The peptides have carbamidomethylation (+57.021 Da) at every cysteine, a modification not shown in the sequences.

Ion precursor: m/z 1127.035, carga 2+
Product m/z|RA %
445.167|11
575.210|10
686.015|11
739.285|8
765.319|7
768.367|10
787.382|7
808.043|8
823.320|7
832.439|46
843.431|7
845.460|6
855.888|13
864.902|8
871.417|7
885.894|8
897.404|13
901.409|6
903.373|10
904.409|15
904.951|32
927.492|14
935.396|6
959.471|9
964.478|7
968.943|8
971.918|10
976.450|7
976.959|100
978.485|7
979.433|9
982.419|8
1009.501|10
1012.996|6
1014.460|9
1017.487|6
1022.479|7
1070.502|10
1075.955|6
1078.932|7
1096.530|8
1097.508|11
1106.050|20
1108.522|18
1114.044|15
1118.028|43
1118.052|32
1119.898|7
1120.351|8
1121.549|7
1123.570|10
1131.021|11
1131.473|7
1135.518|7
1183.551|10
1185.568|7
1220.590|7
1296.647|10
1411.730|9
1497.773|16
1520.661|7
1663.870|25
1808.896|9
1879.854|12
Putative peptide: DNNTPSQSIISSSTSTMQNLK
Confidence: very likely
Molecular formula: C90H153N27O38S
Bonds covered: 6 of 20
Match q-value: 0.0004
Precursor neutral mass: 2252.055 Da
Residues whose order the peaks leave open: D1-T4, P5-I9, S13-Q18, N19-K21
Annotated peaks:
* 445.167 = b4
* 904.951 = y17++
* 1009.501 = y9
* 1070.502 = b10
* 1096.530 = y10
* 1118.028 = precursor-H2O++
* 1183.551 = y11
* 1296.647 = y12
* 1808.896 = y17
* 1879.854 = b18

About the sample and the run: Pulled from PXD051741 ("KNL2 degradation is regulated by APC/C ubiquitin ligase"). The sample material stems from Arabidopsis thaliana. Cleaved with trypsin. Instrument | maXis.